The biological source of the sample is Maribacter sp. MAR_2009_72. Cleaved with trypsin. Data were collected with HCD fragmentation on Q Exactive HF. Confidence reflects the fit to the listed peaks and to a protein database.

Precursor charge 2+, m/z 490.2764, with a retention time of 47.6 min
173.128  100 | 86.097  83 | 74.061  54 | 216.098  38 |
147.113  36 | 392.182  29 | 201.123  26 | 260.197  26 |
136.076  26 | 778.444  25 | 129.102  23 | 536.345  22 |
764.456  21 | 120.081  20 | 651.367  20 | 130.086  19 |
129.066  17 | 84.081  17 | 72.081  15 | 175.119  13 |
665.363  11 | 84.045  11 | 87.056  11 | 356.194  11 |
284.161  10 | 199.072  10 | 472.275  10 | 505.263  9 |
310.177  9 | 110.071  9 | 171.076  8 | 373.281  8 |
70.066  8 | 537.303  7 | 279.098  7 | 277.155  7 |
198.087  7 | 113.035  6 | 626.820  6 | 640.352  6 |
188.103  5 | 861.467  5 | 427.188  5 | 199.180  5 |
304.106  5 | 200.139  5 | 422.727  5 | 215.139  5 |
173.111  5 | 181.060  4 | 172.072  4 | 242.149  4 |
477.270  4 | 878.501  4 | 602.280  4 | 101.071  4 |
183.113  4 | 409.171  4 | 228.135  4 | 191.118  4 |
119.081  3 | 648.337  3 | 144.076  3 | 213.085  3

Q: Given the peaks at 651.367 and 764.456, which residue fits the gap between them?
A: The distance between the peaks is 113.089, which fits the residue mass of leucine or isoleucine (L/I), 113.084.

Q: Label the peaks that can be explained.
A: 147.11: y1, 260.20: y2, 373.28: y3, 536.35: y4, 651.37: y5, 764.46: y6, 878.50: y7, 216.10: b2, 129.10: y1-H2O, 130.09: y1-NH3, 861.47: y7-NH3, 198.09: b2-H2O, 199.07: b2-NH3, 74.06: a1, 188.10: a2, 200.14: internal NL-CO, 228.14: internal NL, 277.16: internal YL, 279.10: internal DY, 392.18: internal LDY, 505.26: internal LDYL, 84.08: imm(K-NH3), 86.10: imm(L/I), 87.06: imm(N), 136.08: imm(Y)

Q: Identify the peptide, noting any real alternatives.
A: TNLDYLIK
Estimated confidence: strong
Lower-ranked matches: TNLDYIIK - very weak

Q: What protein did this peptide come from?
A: non-specific protein-tyrosine kinase (CJ263_00515, A0A223V0L6, Maribacter cobaltidurans), residues 563 to 570.

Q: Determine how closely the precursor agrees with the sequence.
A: The calculated m/z is 490.2766, so the error is -0.4 ppm.